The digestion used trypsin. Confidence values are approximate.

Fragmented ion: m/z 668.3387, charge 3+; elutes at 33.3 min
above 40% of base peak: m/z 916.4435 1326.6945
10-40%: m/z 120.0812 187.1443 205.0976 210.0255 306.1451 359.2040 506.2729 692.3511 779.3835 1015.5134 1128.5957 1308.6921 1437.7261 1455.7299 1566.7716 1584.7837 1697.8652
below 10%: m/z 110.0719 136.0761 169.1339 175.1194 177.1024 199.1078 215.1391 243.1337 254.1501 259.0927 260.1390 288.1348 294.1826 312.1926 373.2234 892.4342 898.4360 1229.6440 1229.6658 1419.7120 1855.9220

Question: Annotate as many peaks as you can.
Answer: imm. H at 110.0719, imm. F at 120.0812, y1 at 175.1194, a2 at 177.1024, internal-TL-CO at 187.1443, internal-PT at 199.1078, b2 at 205.0976, internal-TL at 215.1391, internal-LE at 243.1337, internal-EE at 259.0927, b3-H2O at 288.1348, internal-PTI-H2O at 294.1826, b3 at 306.1451, internal-PTI at 312.1926, y3 at 359.2040, y4 at 506.2729, y5 at 692.3511, y6 at 779.3835, y7-H2O at 898.4360, y7 at 916.4435, y8 at 1015.5134, y9 at 1128.5957, y10 at 1229.6440, y11-H2O at 1308.6921, y11 at 1326.6945, y12-H2O at 1437.7261, y12 at 1455.7299, y13-H2O at 1566.7716, y13 at 1584.7837, y14 at 1697.8652, y16 at 1855.9220

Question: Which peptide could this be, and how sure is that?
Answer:
* FGTLEEPTIVHSWFPSR (confident, 99%)

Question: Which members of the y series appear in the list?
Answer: y1, y3, y4, y5, y6, y7, y8, y9, y10, y11, y12, y13, y14 and y16.

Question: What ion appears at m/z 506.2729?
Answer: That peak, m/z 506.2729, is y4: the last 4 residues (FPSR), charge 1+.